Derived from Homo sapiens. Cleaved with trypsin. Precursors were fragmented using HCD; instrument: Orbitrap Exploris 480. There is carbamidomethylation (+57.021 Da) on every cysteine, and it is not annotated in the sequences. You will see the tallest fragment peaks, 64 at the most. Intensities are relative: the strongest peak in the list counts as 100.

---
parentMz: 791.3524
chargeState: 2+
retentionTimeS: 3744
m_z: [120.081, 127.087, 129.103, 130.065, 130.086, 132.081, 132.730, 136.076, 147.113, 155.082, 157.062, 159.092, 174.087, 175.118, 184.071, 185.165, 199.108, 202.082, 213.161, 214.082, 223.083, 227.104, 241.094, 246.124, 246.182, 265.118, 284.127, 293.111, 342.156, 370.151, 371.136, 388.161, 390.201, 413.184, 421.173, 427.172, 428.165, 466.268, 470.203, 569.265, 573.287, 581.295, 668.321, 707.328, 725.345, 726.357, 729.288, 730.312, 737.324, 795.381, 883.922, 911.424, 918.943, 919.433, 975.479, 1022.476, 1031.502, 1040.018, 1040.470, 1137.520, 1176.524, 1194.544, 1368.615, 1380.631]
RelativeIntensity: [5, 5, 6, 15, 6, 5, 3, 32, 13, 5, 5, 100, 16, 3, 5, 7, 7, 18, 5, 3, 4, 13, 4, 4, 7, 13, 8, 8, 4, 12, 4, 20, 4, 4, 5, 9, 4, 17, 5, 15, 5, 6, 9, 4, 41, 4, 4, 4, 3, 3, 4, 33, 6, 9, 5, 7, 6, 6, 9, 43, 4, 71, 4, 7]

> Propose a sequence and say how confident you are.
NSWGPEWGSN[Deamidated]GYVK
Confidence: 99%

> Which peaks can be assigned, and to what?
internal GP-CO at 127.087, y1-H2O at 129.103, y1-NH3 at 130.086, Imm-Y at 136.076, y1 at 147.113, internal GP at 155.082, Imm-W at 159.092, a2 at 174.087, b2-H2O at 184.071, internal PE-CO at 199.108, b2 at 202.082, internal PE at 227.104, y2 at 246.182, b3-H2O at 370.151, b3-NH3 at 371.136, b3 at 388.161, internal PEW at 413.184, b4-H2O at 427.172, y4 at 466.268, internal WGPE at 470.203, y10(2+) at 569.265, y5 at 581.295, y6 at 668.321, y7-H2O at 707.328, y7 at 725.345, y8 at 911.424, y9 at 1040.470, y10 at 1137.520, y11-H2O at 1176.524, y11 at 1194.544, y12 at 1380.631

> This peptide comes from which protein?
Cathepsin L2 (CTSV, O60911), residues 301 to 314.

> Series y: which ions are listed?
y1, y2, y4, y5, y6, y7, y8, y9, y10, y11 and y12.

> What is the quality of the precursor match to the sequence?
The calculated m/z is 791.3521, so the error is +0.4 ppm.